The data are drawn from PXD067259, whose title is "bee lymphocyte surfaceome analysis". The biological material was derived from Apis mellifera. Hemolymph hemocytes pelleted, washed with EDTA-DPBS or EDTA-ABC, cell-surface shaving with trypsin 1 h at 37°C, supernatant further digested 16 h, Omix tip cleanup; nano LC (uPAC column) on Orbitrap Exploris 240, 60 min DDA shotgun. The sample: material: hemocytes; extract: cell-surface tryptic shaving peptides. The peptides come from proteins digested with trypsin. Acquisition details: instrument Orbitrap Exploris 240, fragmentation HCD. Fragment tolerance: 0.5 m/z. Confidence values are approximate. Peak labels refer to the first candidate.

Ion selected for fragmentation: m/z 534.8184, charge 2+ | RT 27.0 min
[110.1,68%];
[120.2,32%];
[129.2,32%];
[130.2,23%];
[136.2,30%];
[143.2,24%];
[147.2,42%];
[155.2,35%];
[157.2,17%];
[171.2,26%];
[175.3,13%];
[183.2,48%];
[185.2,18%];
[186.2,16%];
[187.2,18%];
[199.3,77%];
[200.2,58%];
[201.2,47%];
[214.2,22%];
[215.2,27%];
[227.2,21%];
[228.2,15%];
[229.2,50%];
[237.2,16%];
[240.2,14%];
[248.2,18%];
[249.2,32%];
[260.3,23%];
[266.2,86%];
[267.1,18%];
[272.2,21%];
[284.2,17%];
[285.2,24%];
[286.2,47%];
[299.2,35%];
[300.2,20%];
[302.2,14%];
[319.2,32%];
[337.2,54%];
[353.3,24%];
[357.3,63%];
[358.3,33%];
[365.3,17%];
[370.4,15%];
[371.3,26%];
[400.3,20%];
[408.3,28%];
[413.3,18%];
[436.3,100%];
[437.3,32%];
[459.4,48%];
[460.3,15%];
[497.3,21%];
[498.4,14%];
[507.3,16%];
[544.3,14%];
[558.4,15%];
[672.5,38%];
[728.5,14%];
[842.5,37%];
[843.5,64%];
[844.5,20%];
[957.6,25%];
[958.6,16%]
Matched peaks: 147.2 (y1) | 260.3 (y2) | 357.3 (y3) | 272.2 (y5++) | 842.5 (y8) | 227.2 (b2) | 413.3 (b4) | 129.2 (y1-H2O) | 199.3 (a2)
Top candidate: IIDALGEPIK
Probability correct: 0.90
Molecular formula: C49H85N11O15 | Calculated mass: 1067.6227 Da | Mass error: -0.4 ppm | Share of listed intensity explained: 17% | Cleavages seen: 6 of 9 | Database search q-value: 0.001 | Protein match: Mitochondrial import inner membrane translocase subunit Tim21 (LOC726569, A0A7M7ILB7) | Protein positions: 122-131 | Taxon: Apis mellifera | Observed mass: 1067.622 Da